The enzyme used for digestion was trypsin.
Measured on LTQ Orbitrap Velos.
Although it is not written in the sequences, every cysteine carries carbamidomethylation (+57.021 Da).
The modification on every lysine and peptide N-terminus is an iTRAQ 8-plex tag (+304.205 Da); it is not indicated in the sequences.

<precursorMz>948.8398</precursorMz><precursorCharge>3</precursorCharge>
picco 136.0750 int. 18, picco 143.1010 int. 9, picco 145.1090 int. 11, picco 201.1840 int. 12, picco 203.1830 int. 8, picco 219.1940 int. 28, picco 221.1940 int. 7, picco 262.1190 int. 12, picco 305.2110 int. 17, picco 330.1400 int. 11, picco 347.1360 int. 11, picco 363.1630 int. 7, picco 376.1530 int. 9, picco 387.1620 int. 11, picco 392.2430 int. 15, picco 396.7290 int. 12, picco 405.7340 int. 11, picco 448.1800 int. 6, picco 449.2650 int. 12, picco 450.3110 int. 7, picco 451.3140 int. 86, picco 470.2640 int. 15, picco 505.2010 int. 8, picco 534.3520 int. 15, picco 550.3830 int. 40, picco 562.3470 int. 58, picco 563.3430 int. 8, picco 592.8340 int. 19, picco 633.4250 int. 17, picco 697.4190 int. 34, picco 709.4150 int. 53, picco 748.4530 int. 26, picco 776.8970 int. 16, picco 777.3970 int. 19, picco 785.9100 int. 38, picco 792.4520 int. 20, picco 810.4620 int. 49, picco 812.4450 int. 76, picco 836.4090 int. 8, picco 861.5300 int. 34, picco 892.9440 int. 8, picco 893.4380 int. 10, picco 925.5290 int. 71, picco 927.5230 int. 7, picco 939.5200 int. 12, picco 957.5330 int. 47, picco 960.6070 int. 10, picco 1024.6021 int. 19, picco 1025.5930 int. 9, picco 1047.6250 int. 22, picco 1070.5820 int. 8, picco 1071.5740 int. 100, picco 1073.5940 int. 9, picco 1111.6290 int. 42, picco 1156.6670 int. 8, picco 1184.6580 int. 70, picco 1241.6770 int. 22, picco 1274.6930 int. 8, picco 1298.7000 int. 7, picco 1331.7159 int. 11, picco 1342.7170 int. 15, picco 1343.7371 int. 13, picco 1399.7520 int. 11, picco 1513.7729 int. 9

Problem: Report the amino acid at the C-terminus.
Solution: K, lysine.

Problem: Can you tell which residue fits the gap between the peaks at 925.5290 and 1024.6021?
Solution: The peaks are 99.0731 apart, matching valine (V) with residue mass 99.0684.

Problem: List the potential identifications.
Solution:
* SGIFTFNLGTGNGYSVLDM[Oxidation]VK - 99%

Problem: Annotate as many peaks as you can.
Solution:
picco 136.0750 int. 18 [imm Y], picco 143.1010 int. 9 [unknown], picco 145.1090 int. 11 [unknown], picco 201.1840 int. 12 [unknown], picco 203.1830 int. 8 [unknown], picco 219.1940 int. 28 [unknown], picco 221.1940 int. 7 [unknown], picco 262.1190 int. 12 [internal FN], picco 305.2110 int. 17 [whole tag], picco 330.1400 int. 11 [internal GTGN], picco 347.1360 int. 11 [unknown], picco 363.1630 int. 7 [internal TFN], picco 376.1530 int. 9 [internal LDM[Oxidation]], picco 387.1620 int. 11 [unknown], picco 392.2430 int. 15 [b1], picco 396.7290 int. 12 [unknown], picco 405.7340 int. 11 [unknown], picco 448.1800 int. 6 [unknown], picco 449.2650 int. 12 [b2], picco 450.3110 int. 7 [unknown], picco 451.3140 int. 86 [y1], picco 470.2640 int. 15 [unknown], picco 505.2010 int. 8 [unknown], picco 534.3520 int. 15 [a3], picco 550.3830 int. 40 [y2], picco 562.3470 int. 58 [b3], picco 563.3430 int. 8 [unknown], picco 592.8340 int. 19 [unknown], picco 633.4250 int. 17 [y3-CH4SO], picco 697.4190 int. 34 [y3], picco 709.4150 int. 53 [b4], picco 748.4530 int. 26 [unknown], picco 776.8970 int. 16 [unknown], picco 777.3970 int. 19 [unknown], picco 785.9100 int. 38 [unknown], picco 792.4520 int. 20 [b5-H2O], picco 810.4620 int. 49 [b5], picco 812.4450 int. 76 [y4], picco 836.4090 int. 8 [unknown], picco 861.5300 int. 34 [y5-CH4SO], picco 892.9440 int. 8 [unknown], picco 893.4380 int. 10 [unknown], picco 925.5290 int. 71 [y5], picco 927.5230 int. 7 [unknown], picco 939.5200 int. 12 [b6-H2O], picco 957.5330 int. 47 [b6], picco 960.6070 int. 10 [unknown], picco 1024.6021 int. 19 [y6], picco 1025.5930 int. 9 [unknown], picco 1047.6250 int. 22 [y7-CH4SO], picco 1070.5820 int. 8 [unknown], picco 1071.5740 int. 100 [b7], picco 1073.5940 int. 9 [unknown], picco 1111.6290 int. 42 [y7], picco 1156.6670 int. 8 [a8], picco 1184.6580 int. 70 [b8], picco 1241.6770 int. 22 [b9], picco 1274.6930 int. 8 [y8], picco 1298.7000 int. 7 [unknown], picco 1331.7159 int. 11 [y9], picco 1342.7170 int. 15 [b10], picco 1343.7371 int. 13 [unknown], picco 1399.7520 int. 11 [b11], picco 1513.7729 int. 9 [unknown]